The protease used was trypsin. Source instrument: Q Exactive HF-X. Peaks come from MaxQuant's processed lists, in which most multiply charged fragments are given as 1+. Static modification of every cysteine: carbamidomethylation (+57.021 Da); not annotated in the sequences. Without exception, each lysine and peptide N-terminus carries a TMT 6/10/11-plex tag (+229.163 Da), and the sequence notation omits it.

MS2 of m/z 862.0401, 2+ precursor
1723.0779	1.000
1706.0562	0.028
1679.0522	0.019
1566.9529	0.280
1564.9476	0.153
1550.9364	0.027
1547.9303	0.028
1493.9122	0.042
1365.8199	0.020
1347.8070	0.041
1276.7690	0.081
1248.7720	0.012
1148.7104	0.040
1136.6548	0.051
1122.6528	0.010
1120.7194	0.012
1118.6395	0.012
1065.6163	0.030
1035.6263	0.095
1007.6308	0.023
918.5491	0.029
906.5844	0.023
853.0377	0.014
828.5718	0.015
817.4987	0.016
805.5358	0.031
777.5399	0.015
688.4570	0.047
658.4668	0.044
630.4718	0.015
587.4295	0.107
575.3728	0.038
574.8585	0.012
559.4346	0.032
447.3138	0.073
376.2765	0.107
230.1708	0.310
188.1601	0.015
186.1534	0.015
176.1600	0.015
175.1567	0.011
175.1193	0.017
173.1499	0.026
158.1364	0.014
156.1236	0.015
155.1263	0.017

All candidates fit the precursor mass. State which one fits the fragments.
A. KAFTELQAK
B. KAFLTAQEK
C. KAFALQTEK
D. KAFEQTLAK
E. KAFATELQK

A, that is, KAFTELQAK.

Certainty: secure
Ions assigned: 230.17 is cleaved tag; 376.28 is y(1); 447.31 is y(2); 559.43 is a(1); 574.86 is b(6)(2+); 575.37 is y(3); 587.43 is b(1); 630.47 is a(2); 658.47 is b(2); 688.46 is y(4); 777.54 is a(3); 805.54 is b(3); 817.50 is y(5); 853.04 is p-H2O(2+); 906.58 is b(4); 918.55 is y(6); 1007.63 is a(5); 1035.63 is b(5); 1065.62 is y(7); 1118.64 is y(8)-H2O; 1120.72 is a(6); 1136.65 is y(8); 1148.71 is b(6); 1248.77 is a(7); 1276.77 is b(7); 1347.81 is b(8); 1723.08 is p